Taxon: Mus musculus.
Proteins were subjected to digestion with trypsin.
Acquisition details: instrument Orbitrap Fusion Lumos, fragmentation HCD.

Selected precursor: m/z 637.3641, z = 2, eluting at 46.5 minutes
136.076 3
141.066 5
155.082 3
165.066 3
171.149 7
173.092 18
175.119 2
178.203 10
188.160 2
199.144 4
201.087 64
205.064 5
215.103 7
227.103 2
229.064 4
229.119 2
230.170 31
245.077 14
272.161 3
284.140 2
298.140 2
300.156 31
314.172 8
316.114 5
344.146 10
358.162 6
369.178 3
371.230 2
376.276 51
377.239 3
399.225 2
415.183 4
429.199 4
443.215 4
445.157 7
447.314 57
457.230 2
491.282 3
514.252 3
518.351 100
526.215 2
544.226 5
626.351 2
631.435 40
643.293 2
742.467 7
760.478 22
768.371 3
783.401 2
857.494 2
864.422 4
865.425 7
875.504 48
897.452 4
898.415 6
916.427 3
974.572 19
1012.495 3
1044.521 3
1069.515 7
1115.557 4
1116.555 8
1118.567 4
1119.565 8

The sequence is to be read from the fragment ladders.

For the precursor at m/z 637.3641 in charge state 2+, the neutral mass is 1272.714 Da.

We read the y series from the C-terminus, starting from water plus a proton (19.018):
y1 376.276: +357.258 = K(+229.16)
y2 447.314: +71.038 = A
y3 518.351: +71.037 = A
y4 631.435: +113.084 = L/I
y5 760.478: +129.043 = E
y6 875.504: +115.026 = D
y7 974.572: +99.068 = V
From the last y ion up to MH+: 299.15 = a mass that would fit L/I + W

Start at 1.007 (a proton) and follow the b series from the N-terminus:
b2 201.087: +200.080 = a mass that would fit A + E
b3 300.156: +99.069 = V
b4 399.225: +99.069 = V
b5 514.252: +115.027 = D
b6 643.293: +129.041 = E

These singly charged ions give only part of the sequence: <200.080>VVDELAAK[+229.1629]. L is written for L/I.

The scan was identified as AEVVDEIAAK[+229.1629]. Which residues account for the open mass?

200.080 = AE (calculated 200.080)
The peptide's calculated mass is 1272.713 Da.

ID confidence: 99%
Ion assignments: 171.15 int(VV-CO), 173.09 a2, 199.14 int(VV), 201.09 b2, 215.10 int(VD), 229.12 int(EV), 230.17 cleaved tag, 245.08 int(DE), 272.16 a3, 300.16 b3, 314.17 int(VVD), 344.15 int(VDE), 358.16 int(DEI), 371.23 a4, 376.28 y1, 399.23 b4, 429.20 int(DEIA), 443.22 int(EVVD), 447.31 y2, 457.23 int(VDEI), 514.25 b5, 518.35 y3, 631.44 y4, 643.29 b6, 742.47 y5-H2O, 760.48 y5, 857.49 y6-H2O, 875.50 y6, 974.57 y7